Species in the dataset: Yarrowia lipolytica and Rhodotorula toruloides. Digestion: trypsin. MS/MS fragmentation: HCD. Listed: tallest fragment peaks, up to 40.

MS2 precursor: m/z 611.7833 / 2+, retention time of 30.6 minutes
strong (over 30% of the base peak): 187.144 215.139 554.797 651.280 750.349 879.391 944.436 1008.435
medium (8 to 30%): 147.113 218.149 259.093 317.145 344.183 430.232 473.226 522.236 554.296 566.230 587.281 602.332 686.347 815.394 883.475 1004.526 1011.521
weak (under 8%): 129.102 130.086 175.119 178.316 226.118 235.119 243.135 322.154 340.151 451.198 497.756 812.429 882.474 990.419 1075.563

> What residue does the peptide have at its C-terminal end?
That is arginine (R).

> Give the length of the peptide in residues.
Residue count: 10.

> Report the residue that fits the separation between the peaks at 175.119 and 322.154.
The spacing of 147.035 matches methionine (M) with oxidation, whose residue mass is 147.035.

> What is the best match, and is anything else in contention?
TLEEVEAEM(+15.99)R - 0.99

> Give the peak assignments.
{"175.119": "y1", "187.144": "a2", "215.139": "b2", "243.135": "LE internal", "259.093": "EE internal", "322.154": "y2", "344.183": "b3", "451.198": "y3", "473.226": "b4", "522.236": "y4", "587.281": "y5-CH4SO", "651.280": "y5", "686.347": "y6-CH4SO", "750.349": "y6", "815.394": "y7-CH4SO", "879.391": "y7", "944.436": "y8-CH4SO", "990.419": "y8-H2O", "1008.435": "y8"}

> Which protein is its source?
DNA topoisomerase 2-associated protein PAT1 (Rt10032_c19g6162, A0A511KQF2, Rhodotorula toruloides), residues 148 to 157; the same sequence is also encoded elsewhere (other genes: 1).

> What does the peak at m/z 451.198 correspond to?
The ion observed at m/z 451.198 is y3. It represents the last 3 residues (EMR), charge 1+.

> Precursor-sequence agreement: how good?
A theoretical m/z of 611.7846 puts the error at -2.2 ppm.

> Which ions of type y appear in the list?
y1, y2, y3, y4, y5, y6, y7 and y8.